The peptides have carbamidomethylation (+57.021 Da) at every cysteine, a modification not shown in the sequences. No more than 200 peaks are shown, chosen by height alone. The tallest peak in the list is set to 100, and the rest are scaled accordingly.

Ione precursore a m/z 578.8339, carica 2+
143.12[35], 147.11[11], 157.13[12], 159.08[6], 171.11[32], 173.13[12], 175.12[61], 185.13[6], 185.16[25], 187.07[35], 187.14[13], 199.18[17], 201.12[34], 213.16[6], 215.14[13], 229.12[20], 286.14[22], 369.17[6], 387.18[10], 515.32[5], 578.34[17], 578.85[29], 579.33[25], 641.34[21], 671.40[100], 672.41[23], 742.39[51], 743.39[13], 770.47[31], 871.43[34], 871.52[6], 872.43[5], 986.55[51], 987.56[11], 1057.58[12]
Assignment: VADTVGVTLGPK
Match confidence: near certain, 99%
Modifications: none; Chemical formula: C51H89N13O17; Explained intensity: 58%; Cleavages seen: 7 of 11; Stretches of unproven order: G6-V7, T8-P11
Peak labels: a2 = 143.12, y1 = 147.11, internal AD-CO = 159.08, b2 = 171.11, internal TV-CO = 173.13, internal AD = 187.07, internal TL-CO = 187.14, internal TV = 201.12, internal TL = 215.14, b3 = 286.14, b4-H2O = 369.17, b4 = 387.18, y5 = 515.32, y7 = 671.40, y7 isotope = 672.41, y8 = 770.47, y9 = 871.52, y10 = 986.55, y10 isotope = 987.56, y11 = 1057.58

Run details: Conditions of this sample: organism: Homo sapiens; material: dental calculus (ancient). The proteins underwent trypsin digestion. Tandem mass spectra were obtained on Q Exactive HF.